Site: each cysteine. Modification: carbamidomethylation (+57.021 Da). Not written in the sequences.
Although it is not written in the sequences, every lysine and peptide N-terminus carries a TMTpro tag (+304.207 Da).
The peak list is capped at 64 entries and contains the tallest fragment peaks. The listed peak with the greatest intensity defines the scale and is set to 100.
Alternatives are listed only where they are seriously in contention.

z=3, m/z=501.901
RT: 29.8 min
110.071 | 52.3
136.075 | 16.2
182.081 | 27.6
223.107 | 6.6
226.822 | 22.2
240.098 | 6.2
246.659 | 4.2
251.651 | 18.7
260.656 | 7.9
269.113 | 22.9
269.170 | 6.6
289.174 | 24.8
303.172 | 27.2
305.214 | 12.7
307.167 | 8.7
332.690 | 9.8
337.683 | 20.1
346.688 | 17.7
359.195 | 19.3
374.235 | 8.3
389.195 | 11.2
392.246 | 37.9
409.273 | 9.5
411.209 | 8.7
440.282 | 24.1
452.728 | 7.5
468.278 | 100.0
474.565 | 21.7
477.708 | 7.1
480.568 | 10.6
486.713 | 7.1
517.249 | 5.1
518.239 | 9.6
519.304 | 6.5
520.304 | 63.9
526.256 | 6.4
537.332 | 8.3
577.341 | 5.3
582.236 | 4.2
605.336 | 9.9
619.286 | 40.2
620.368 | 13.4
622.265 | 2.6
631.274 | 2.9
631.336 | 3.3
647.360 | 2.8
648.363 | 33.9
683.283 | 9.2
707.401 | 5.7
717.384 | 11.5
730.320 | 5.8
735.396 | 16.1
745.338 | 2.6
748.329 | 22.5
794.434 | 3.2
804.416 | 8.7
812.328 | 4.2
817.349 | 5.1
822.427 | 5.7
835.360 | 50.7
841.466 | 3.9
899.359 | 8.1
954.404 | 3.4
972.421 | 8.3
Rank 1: YHSETEMM(+15.99)R
Probability correct: 55%
Other contenders: YHSETEM(+15.99)MR, 40%
Fragment assignments under the best match: H immonium 110.071; Y immonium 136.075; b2^2 303.172; whole tag 305.214; b3-H2O^2 337.683; b3^2 346.688; y3-CH4SO 389.195; b4^2 411.209; a1 440.282; b5-H2O^2 452.728; b1 468.278; p-CH4SO^3 480.568; b6-H2O^2 517.249; y4-CH4SO 518.239; b6^2 526.256; a2 577.341; y4 582.236; b2 605.336; y5-CH4SO 619.286; y5 683.283; y6-CH4SO 748.329; y6 812.328; y7-CH4SO 835.360; y7 899.359; y8-CH4SO 972.421

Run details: Proteolysis was carried out with trypsin. Data were collected on Orbitrap Fusion Lumos.